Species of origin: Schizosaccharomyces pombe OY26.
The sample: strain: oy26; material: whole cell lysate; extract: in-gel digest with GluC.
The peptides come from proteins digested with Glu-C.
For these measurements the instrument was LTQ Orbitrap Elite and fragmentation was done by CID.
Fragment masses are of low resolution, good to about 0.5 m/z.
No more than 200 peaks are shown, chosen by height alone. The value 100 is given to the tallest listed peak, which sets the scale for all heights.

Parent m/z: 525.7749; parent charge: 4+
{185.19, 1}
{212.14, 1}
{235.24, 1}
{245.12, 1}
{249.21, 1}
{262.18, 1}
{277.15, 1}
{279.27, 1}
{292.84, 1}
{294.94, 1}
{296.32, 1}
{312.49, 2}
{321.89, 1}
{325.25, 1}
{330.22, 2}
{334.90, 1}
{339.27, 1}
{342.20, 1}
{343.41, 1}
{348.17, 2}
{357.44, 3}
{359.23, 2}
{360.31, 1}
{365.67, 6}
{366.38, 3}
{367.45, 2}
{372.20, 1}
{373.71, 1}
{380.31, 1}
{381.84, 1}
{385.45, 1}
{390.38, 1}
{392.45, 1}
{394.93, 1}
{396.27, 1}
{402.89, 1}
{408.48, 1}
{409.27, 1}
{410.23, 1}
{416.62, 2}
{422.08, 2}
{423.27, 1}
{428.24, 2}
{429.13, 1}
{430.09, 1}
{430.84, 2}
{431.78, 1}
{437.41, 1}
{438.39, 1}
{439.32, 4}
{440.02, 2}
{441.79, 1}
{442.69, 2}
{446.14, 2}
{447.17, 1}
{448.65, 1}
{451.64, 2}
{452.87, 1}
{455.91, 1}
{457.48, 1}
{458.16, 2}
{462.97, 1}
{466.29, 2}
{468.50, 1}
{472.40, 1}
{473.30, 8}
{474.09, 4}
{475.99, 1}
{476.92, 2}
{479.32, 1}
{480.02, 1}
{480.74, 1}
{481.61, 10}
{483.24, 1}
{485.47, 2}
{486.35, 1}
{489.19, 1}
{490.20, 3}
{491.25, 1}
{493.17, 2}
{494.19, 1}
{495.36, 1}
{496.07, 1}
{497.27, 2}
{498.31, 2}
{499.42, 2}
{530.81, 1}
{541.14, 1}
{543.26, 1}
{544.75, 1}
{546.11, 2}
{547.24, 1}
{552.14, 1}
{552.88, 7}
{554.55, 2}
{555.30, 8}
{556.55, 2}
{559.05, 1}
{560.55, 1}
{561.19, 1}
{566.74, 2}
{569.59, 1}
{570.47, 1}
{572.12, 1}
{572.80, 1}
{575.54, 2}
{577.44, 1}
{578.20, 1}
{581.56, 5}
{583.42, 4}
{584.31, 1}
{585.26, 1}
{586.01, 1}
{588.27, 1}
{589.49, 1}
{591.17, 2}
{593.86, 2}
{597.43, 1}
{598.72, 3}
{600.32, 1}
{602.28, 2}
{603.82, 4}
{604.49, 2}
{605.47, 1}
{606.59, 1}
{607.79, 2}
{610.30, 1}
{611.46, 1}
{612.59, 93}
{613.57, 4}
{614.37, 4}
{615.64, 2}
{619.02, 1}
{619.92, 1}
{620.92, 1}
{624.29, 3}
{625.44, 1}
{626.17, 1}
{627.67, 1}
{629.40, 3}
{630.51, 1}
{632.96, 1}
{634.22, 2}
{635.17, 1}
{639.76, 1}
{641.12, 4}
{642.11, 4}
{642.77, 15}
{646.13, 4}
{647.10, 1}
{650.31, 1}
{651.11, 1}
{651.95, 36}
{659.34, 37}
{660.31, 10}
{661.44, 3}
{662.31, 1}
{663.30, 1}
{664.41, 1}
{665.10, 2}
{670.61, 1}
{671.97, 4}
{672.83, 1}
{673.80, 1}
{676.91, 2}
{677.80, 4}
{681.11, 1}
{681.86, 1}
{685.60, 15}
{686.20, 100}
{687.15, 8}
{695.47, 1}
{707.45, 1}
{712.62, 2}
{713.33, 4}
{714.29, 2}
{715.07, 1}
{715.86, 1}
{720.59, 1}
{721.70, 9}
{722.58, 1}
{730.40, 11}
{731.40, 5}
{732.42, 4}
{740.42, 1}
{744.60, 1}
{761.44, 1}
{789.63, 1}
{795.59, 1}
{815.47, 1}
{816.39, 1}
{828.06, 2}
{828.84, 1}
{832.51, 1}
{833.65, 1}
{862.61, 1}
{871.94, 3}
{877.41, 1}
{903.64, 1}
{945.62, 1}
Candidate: KKDLYLALYDFAGRSPNE
Assignment confidence: confident, 99%
PTMs: none
Elemental formula: C96H146N24O29
Theoretical neutral mass: 2099.0688 Da
From protein: Myosin-1 (myo1, Q9Y7Z8)
Organism: Schizosaccharomyces pombe
Observed mass: 2099.070 Da
Assigned peaks:
686.20  b11^2+
612.59  b10^2+
659.34  y6
651.95  b17^3+
730.40  y7
481.61  b12^3+
660.31  y6 13C
721.70  b12^2+
731.40  y7 13C
359.23  y3
828.06  b14^2+